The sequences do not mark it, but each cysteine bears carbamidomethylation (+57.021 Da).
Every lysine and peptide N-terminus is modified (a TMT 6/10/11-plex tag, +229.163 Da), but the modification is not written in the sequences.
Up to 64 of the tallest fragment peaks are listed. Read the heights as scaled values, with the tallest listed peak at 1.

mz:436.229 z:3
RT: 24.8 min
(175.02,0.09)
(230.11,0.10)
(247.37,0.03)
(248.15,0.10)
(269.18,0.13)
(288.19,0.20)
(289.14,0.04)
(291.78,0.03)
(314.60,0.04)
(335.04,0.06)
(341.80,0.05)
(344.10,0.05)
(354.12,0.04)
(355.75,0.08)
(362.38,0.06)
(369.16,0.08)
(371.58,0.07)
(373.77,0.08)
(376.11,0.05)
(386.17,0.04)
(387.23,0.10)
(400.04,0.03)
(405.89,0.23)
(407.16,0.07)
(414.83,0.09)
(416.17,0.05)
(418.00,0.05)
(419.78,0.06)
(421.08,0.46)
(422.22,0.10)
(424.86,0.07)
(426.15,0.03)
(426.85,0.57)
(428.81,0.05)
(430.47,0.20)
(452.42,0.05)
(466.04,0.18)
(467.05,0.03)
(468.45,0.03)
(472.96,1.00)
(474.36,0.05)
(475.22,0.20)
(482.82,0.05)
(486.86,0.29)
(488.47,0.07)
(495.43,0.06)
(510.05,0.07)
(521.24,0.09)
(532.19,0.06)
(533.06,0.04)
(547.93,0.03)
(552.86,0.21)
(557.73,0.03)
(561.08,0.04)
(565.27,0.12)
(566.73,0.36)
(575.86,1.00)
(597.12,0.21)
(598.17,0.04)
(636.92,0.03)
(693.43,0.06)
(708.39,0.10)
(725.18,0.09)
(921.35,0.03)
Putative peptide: RPVQMMCR [0.99]
Elemental formula: C50[13C]4H96N17[15N]O13S3
Calculated mass: 1305.6671 Da
Bond coverage: 6 of 7
Protein match: Leukocyte elastase inhibitor (Serpinb9, O08797)
Protein positions: 193-200
Organism: Mus musculus
Explained peaks:
(175.02,0.09) <y1+>
(230.11,0.10) <?>
(247.37,0.03) <?>
(248.15,0.10) <?>
(269.18,0.13) <?>
(288.19,0.20) <?>
(289.14,0.04) <?>
(291.78,0.03) <?>
(314.60,0.04) <?>
(335.04,0.06) <y2+>
(341.80,0.05) <?>
(344.10,0.05) <?>
(354.12,0.04) <?>
(355.75,0.08) <b4++>
(362.38,0.06) <?>
(369.16,0.08) <?>
(371.58,0.07) <?>
(373.77,0.08) <?>
(376.11,0.05) <?>
(386.17,0.04) <b1+>
(387.23,0.10) <?>
(400.04,0.03) <?>
(405.89,0.23) <?>
(407.16,0.07) <?>
(414.83,0.09) <?>
(416.17,0.05) <?>
(418.00,0.05) <?>
(419.78,0.06) <?>
(421.08,0.46) <b5++>
(422.22,0.10) <?>
(424.86,0.07) <?>
(426.15,0.03) <?>
(426.85,0.57) <?>
(428.81,0.05) <?>
(430.47,0.20) <p-H2O+++>
(452.42,0.05) <?>
(466.04,0.18) <y3+>
(467.05,0.03) <y3+ M+1>
(468.45,0.03) <?>
(472.96,1.00) <?>
(474.36,0.05) <?>
(475.22,0.20) <?>
(482.82,0.05) <?>
(486.86,0.29) <b6++>
(488.47,0.07) <?>
(495.43,0.06) <?>
(510.05,0.07) <?>
(521.24,0.09) <?>
(532.19,0.06) <?>
(533.06,0.04) <?>
(547.93,0.03) <?>
(552.86,0.21) <?>
(557.73,0.03) <?>
(561.08,0.04) <?>
(565.27,0.12) <b3-NH3+>
(566.73,0.36) <b7++>
(575.86,1.00) <?>
(597.12,0.21) <y4+>
(598.17,0.04) <y4+ M+1>
(636.92,0.03) <?>
(693.43,0.06) <?>
(708.39,0.10) <?>
(725.18,0.09) <y5+>
(921.35,0.03) <y7+>

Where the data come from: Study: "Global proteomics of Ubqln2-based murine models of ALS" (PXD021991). Organisms in this study: Homo sapiens and Mus musculus. Sample conditions: material: hippocampus; tmt channels: Ubqln2 knockout and wild type littermates mixed; method: TMT10-plex SPS-MS3, Orbitrap Fusion; fraction: 7. Proteins were cut into peptides with trypsin. Fragmentation mode: CID. Expect fragment mass errors of up to 0.5 m/z.